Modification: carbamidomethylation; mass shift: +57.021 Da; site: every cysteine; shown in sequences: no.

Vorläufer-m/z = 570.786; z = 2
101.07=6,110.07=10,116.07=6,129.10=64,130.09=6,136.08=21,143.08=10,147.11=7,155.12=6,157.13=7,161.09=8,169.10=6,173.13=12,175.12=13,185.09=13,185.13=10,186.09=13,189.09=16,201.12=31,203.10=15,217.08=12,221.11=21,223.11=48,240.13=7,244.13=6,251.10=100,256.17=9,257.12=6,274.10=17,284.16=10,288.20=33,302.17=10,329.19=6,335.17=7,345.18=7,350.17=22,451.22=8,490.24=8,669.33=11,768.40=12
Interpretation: SEGVVHEDLR - 0.99
Mods: none
Calculated monoisotopic mass: 1139.5571 Da
Taxon: Mus musculus
Precursor neutral mass: 1139.557 Da
Specificity: one end was not made by the enzyme
Order not shown by the fragments: S1-E2, H6-D8
What each peak is:
- 175.12: y1
- 288.20: y2
- 669.33: y5
- 335.17: y5^2+
- 768.40: y6
- 217.08: b2
- 274.10: b3
- 189.09: a2
- 256.17: int. GVV
- 110.07: imm. H

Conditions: In terms of species, the sample is from Mus musculus. Digestion enzyme: trypsin. Spectrometer: Q Exactive HF. Processing: isotope clusters collapsed and converted to charge 1; other peaks left as measured.